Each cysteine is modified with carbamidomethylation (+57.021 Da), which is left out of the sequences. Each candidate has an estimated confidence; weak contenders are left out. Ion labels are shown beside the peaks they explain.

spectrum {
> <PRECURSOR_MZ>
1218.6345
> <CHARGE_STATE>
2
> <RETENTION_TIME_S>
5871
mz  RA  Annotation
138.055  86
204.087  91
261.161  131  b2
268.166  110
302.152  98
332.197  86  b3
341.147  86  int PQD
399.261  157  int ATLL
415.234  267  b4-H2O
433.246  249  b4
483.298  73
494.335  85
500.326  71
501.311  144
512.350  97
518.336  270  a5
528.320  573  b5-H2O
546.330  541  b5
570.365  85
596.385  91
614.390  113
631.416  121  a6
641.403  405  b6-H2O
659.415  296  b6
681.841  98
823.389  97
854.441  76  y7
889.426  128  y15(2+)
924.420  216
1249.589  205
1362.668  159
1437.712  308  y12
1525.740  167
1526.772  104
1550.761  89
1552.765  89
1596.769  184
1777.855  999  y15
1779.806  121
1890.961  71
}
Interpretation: LFATLLPQDPTFHTPLDLYAY, 90%
Formula: C118H170N24O32
Mass error: +5.4 ppm
Explained intensity: 63%
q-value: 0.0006
Protein match: Galectin-3-binding protein (Lgals3bp, Q07797)
Position in protein: 246-266
Specificity: one end was not made by the enzyme
Stretches of unproven order: L1-F2, P7-D9, P10-T14, P15-Y21

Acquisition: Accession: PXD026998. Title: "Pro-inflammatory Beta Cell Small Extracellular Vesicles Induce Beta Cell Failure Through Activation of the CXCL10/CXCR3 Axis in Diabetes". This one is from Mus musculus. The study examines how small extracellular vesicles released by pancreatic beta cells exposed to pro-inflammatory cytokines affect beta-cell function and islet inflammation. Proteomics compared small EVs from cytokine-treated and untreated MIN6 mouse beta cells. Cleaved with trypsin. MS2 spectra: HCD, acquired on Orbitrap Fusion Lumos.